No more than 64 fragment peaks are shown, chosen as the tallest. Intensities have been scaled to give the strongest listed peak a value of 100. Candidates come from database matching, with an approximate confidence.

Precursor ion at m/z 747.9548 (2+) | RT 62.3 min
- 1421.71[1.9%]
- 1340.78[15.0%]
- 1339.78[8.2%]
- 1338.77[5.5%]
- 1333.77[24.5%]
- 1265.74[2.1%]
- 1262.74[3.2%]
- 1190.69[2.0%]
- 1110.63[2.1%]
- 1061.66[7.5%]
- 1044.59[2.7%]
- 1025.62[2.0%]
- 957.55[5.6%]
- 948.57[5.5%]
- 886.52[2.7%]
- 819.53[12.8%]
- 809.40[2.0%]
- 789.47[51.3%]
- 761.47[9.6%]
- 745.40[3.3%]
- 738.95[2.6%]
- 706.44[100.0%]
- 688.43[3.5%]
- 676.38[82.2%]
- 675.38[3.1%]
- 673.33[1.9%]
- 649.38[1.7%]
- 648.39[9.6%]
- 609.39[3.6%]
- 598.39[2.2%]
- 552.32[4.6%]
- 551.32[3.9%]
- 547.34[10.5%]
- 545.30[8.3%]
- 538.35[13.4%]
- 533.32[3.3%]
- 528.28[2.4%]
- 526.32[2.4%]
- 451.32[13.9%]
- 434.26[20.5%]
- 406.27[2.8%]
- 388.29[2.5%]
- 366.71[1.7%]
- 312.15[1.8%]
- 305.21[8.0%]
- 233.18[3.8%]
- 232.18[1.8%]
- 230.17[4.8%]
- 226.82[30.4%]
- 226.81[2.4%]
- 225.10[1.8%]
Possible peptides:
  (tmtpro)-ELEIPASK(tmtpro) (prob. 0.99)
Elemental formula: C55[13C]14H117N11[15N]4O20
Calculated mass: 1493.8950 Da
Mass error: +0.0 ppm
Explained intensity: 70%
Bond coverage: 7 of 7
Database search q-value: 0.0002
Protein match: Probable acetyl-CoA acetyltransferase (Bd2095, Q6MLB9)
Protein positions: 328-335
Taxon: Bdellovibrio bacteriovorus
Neutral mass: 1493.895 Da
Ion assignments: 706.44 y4, 676.38 b3, 789.47 b4, 434.26 b1, 451.32 y1, 538.35 y2, 819.53 y5, 547.34 b2, 648.39 a3, 761.47 a4, 305.21 intact tag, 1061.66 y7, 957.55 b6, 948.57 y6, 609.39 y3, 688.43 y4-H2O, 406.27 a1, 1044.59 b7, 886.52 b5, 738.95 prec-H2O^2

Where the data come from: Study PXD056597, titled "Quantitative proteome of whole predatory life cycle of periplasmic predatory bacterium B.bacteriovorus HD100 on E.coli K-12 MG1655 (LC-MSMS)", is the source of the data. Sample: Bdellovibrio bacteriovorus HD100. The sample: strain: HD100 and K-12 MG1655; material: cell pellet; genotype: wild type; medium: Ca/HEPES buffer. Digestion of the proteins employed trypsin. MS used: Orbitrap Fusion Lumos.